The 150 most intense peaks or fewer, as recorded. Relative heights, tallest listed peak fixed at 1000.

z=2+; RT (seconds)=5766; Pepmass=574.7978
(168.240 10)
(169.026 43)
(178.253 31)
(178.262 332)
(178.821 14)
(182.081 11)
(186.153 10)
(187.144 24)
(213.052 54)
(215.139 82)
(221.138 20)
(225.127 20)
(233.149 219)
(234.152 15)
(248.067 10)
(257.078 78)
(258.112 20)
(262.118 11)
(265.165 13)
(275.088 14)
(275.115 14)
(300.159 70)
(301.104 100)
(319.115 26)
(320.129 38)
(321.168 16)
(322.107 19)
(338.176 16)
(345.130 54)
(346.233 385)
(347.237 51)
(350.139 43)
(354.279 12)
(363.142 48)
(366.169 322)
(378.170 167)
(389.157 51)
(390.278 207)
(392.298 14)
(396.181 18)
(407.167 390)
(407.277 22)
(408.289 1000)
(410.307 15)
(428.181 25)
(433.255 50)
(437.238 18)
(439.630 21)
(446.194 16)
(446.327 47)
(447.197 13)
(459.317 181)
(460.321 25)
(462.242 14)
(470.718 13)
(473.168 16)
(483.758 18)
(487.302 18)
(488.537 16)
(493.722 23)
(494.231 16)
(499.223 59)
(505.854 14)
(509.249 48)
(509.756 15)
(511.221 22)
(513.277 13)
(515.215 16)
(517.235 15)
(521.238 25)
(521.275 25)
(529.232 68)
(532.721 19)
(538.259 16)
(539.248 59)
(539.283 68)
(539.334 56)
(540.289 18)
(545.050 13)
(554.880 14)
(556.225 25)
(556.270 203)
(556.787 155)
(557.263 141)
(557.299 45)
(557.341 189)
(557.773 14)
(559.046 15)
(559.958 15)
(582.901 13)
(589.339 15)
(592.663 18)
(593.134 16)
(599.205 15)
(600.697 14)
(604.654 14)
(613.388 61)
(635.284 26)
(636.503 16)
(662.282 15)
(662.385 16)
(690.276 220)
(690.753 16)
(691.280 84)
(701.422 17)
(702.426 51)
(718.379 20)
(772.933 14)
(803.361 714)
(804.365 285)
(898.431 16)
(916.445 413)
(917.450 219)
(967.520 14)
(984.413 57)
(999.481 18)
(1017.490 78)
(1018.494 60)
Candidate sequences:
* YYTDFLITL: 98%
Modified residues: none
Error: +0.8 ppm
Share of listed intensity explained: 36%
Backbone bonds with an ion: 5 of 8
Protein: Epsilon-sarcoglycan (SGCE, O43556)
Residues: 313-321
Organism: Homo sapiens
Neutral mass: 1147.581 Da
Order taken from the database: Y1-T3, D4-F5
Peaks accounted for: 215.139 y2-H2O | 233.149 y2 | 234.152 y2 iso1 | 346.233 y3 | 347.237 y3 iso1 | 428.181 b3 | 459.317 y4 | 460.321 y4 iso1 | 662.282 a5 | 690.276 b5 | 691.280 b5 iso1 | 803.361 b6 | 804.365 b6 iso1 | 898.431 b7-H2O | 916.445 b7 | 917.450 b7 iso1 | 967.520 y8-H2O | 999.481 b8-H2O | 1017.490 b8 | 1018.494 b8 iso1

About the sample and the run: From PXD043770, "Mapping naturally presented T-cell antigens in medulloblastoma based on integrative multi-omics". The sample material stems from Homo sapiens. The sample: material: brain tumor tissue; clinical group: medulloblastoma; extract: HLA class I immunoprecipitation (W6/32). Prep note: protease digestion skipped. These are CID spectra acquired on Orbitrap Fusion Lumos.